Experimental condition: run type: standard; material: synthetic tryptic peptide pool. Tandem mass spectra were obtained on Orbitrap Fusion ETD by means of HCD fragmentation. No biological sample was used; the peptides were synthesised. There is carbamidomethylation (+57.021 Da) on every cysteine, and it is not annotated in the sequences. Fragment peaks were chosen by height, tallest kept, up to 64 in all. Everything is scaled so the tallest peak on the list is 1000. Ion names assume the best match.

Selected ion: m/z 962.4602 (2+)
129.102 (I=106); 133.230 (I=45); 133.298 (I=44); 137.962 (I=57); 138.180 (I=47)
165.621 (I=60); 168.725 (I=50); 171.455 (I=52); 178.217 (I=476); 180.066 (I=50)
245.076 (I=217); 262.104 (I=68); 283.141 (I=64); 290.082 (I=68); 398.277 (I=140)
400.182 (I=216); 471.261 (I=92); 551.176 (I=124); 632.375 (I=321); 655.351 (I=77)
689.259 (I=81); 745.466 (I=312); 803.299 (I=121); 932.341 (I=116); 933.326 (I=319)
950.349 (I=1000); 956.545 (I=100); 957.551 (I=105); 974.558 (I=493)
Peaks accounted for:
262.104: y2
551.176: y4
950.349: y8
398.277: b4
632.375: b6
745.466: b7
974.558: b9
245.076: y2-NH3
932.341: y8-H2O
933.326: y8-NH3
956.545: b9-H2O
957.551: b9-NH3
129.102: a2
290.082: internal CE
400.182: internal PSNT
689.259: internal PSNTCE
Rank 1: VGKLSFITQPSNTCENE, 90%
Elemental formula: C81H130N22O30S | Cleavages seen: 6 of 16 | Observed mass: 1922.906 Da | Specificity: one end was not made by the enzyme